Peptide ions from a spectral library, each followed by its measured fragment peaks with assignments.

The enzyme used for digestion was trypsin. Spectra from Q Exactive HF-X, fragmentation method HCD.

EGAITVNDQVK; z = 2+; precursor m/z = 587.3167
101.073 2 immonium Q
102.057 3 a1
104.055 2
129.104 8 y1-H2O
130.088 6 y1-NH3
136.078 2
147.115 14 y1
157.136 11 int(AI-CO)
169.063 9 b2-H2O
173.131 8 int(TV-CO)
185.131 3 int(AI)
187.074 19 b2
187.147 3 int(IT-CO)
201.108 2
201.127 5 int(TV)
212.106 15
215.142 6 int(IT)
226.158 3
229.102 6
230.113 5
240.101 10 b3-H2O
244.169 25
246.185 4 y2
258.112 43 b3
300.949 3
325.191 29
341.188 3
342.192 5
343.149 12
343.202 9 int(GAIT)
344.152 15
345.182 2
347.208 2
353.187 6 b4-H2O
356.234 3 y3-H2O
357.218 4 y3-NH3
358.141 8 int(NDQ)
358.214 10
359.158 2
359.215 14
374.246 6 y3
436.226 15
439.244 3
454.236 11 b5-H2O
455.273 3
456.272 14
457.212 7 int(VNDQ)
489.274 7 y4
535.295 3
540.251 3
558.258 4
569.303 17
570.287 6
603.318 35 y5
648.377 4
657.328 3
702.388 38 y6
749.424 4
785.423 2 y7-H2O
786.411 4 y7-NH3
803.437 100 y7
916.524 19 y8
987.565 4 y9
1044.577 2 y10
Chance of being right: 99%

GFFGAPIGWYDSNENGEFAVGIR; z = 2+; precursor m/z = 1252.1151
120.083 42 immonium F
175.122 36 y1
177.104 8 a2
183.152 48 int(PI-CO)
203.120 9
205.101 20 b2
211.147 30 int(PI)
222.127 18
231.117 19
244.112 12 int(GW)
268.169 28 int(PIG)
276.138 12 int(FGA)
285.197 12
300.944 17
305.165 16
307.148 13
333.159 25
345.230 98 y3
352.170 11 b3
378.186 21
409.194 23 b4
426.258 25
435.211 23
441.240 21
444.301 39 y4
452.235 73 a5
454.251 21 int(PIGW)
477.259 11
478.271 9
480.231 39 b5
515.338 38 y5
548.293 12
554.327 26
577.285 15 b6
589.317 10
617.317 10 int(PIGWY)
662.401 39 y6
690.372 18 b7
732.346 18 int(PIGWYD)
747.388 13 b8
791.448 9 y7
802.454 11
848.473 29 y8
932.994 11
933.492 30
934.476 12
962.517 28 y9
1003.984 11 y18-NH3 2+
1012.496 100 y18 2+
1048.003 11 y19 2+
1048.515 16
1091.560 18 y10
1205.598 13 y11
1206.606 13 y11 13C
1285.742 9
1292.643 43 y12
1311.672 50
1407.667 45 y13
1570.733 55 y14
1626.951 9
1756.806 15 y15
1813.843 39 y16
2023.992 23 y18
2025.940 9
Chance of being right: 90%